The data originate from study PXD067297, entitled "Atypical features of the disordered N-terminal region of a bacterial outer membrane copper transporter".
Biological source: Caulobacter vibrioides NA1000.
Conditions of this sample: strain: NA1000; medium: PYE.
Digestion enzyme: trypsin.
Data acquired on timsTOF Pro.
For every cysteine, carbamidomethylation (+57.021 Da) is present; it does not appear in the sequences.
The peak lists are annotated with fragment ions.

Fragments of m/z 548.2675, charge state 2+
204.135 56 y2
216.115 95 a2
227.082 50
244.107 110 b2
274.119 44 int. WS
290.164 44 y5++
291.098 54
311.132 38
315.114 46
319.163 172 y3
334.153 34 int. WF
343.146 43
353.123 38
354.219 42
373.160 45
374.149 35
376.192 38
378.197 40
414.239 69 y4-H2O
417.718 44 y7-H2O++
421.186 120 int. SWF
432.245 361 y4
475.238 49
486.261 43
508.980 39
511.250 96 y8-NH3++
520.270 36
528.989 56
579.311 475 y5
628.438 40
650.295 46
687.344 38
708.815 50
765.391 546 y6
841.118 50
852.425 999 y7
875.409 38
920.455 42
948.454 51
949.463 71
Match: GWSWFLDGK - confident, 99%
Chemical formula: C54H70N12O13 | Matched intensity: 74% | Bonds covered: 6 of 8 | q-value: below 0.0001 | Source protein: Protease II PtrB (ptrB, A0A0H3C724) | Residues: 535-543 | Measured neutral mass: 1094.520 Da | Order not shown by the fragments: G1-W2, G8-K9